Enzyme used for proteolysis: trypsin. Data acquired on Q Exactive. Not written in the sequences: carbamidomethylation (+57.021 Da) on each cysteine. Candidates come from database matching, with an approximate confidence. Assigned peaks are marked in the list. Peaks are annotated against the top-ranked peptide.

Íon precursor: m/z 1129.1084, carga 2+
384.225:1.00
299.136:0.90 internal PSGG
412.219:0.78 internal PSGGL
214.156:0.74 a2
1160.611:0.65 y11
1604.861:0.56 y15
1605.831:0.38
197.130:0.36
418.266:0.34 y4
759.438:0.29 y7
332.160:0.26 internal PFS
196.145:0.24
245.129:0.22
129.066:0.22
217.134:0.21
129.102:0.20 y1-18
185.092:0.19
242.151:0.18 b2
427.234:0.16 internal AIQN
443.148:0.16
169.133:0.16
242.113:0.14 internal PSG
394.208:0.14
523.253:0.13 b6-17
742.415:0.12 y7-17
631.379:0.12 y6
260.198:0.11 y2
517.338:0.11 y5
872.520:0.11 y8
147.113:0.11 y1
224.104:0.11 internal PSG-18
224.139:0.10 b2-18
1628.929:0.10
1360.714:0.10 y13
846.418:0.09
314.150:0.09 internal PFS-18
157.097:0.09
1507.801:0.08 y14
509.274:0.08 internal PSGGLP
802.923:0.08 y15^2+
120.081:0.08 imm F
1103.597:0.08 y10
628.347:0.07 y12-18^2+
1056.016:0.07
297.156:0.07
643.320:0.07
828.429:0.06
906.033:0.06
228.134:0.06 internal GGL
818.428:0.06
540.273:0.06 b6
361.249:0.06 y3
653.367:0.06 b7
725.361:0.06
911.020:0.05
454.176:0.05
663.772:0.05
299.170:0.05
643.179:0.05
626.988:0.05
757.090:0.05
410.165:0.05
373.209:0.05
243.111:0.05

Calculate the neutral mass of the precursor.
Result 2256.202 Da; calc: (m/z − 1.00728) × 2.

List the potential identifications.
* QIPSGGLPFSIGCAIQNVGTLK (very strong, 99%)